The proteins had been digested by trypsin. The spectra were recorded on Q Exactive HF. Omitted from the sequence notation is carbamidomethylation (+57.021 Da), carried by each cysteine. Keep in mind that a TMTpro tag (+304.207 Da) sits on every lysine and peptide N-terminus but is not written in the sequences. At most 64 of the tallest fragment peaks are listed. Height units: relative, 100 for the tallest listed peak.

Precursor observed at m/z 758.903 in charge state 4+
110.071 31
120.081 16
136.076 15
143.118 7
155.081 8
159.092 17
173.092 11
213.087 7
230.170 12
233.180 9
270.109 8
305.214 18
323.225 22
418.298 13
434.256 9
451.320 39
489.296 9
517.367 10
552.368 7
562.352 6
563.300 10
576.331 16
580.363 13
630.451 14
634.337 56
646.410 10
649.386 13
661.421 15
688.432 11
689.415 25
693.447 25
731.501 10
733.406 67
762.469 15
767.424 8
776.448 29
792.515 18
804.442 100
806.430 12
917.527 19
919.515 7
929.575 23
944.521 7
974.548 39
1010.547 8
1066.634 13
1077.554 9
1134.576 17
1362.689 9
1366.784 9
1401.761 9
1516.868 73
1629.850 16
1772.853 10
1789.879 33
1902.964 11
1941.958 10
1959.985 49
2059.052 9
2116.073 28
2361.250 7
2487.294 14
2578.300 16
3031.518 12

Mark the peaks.
110.071 is imm H, 120.081 is imm F, 305.214 is intact tag, 434.256 is b1, 451.320 is y1, 562.352 is y2-18, 563.300 is b2, 580.363 is y2, 634.337 is b3, 693.447 is y3, 733.406 is b4, 776.448 is a5, 792.515 is y4, 804.442 is b5, 806.430 is y11-18^2, 917.527 is b6, 929.575 is y5, 974.548 is b7, 1066.634 is y6, 1401.761 is y9, 1629.850 is y11, 1772.853 is y12-17, 1789.879 is y12, 1902.964 is y13, 1959.985 is y14, 2059.052 is y15, 2116.073 is y16

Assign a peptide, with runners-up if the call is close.
EEAVALGVGLCNNGFMHHVLEK (firm, 99%)